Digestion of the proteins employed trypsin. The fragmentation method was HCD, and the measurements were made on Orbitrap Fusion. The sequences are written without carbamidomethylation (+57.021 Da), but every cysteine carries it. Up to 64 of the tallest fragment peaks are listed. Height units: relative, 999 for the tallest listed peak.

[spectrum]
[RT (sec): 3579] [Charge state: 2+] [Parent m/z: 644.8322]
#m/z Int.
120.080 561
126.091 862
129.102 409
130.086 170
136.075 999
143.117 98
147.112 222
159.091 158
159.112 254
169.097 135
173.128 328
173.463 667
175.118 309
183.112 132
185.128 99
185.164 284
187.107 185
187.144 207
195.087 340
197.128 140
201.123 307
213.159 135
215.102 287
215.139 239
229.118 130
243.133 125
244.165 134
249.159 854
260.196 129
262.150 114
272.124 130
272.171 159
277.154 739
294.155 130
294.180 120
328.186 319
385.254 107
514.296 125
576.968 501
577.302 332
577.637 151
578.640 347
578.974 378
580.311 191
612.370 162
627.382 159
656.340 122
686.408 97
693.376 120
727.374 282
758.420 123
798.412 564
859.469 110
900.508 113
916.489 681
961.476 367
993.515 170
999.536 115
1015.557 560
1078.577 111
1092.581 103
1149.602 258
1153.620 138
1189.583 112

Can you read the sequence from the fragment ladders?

Precursor record: m/z 644.8322 | charge 2+ | neutral mass 1287.650 Da.

Here is the y series, read from the C-terminus and starting from water plus a proton (19.018):
y1 147.112: +128.094 = K
y2 294.180: +147.068 = F
y? 656.340: +362.160 = a gap, left open
y? 727.374: +71.034 = A
y? 798.412: +71.038 = A
y? 961.476: +163.064 = Y
y? 1189.583: +228.107 = tentatively D + L/I, or E + V, or M + P, order unknown
Final y -> MH+: 99.07 = V

We read the b series from the N-terminus, starting from a proton (1.007):
b2 215.102: +214.095 = tentatively D + V, order unknown
b3 328.186: +113.084 = L/I

From b 215.102, y 1189.583 and the neutral mass: 115.02 = D

Putting the steps together: VDLYAA[362.160]FK. This is not a full sequence. Leu and Ile weigh the same, so both are written L.

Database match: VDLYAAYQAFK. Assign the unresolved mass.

Gap 362.160 -> YQA (362.159)
Whole peptide: calculated 1287.650 Da, measured 1287.650.

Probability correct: 99%
Ion assignments: 147.11 is y1+, 294.18 is y2+, 656.34 is y5+, 727.37 is y6+, 798.41 is y7+, 961.48 is y8+, 1189.58 is y10+, 215.10 is b2+, 328.19 is b3+, 129.10 is y1-H2O+, 130.09 is y1-NH3+, 277.15 is y2-NH3+, 187.11 is a2+, 120.08 is imm(F), 136.08 is imm(Y)
Apparently also in the isolation window: HGVNFMALLER, charge 2, m/z 643.84; its peaks: 175.12 is y1+, 195.09 is b2+, 294.16 is b3+, 993.52 is y8+, 1092.58 is y9+, 1149.60 is y10+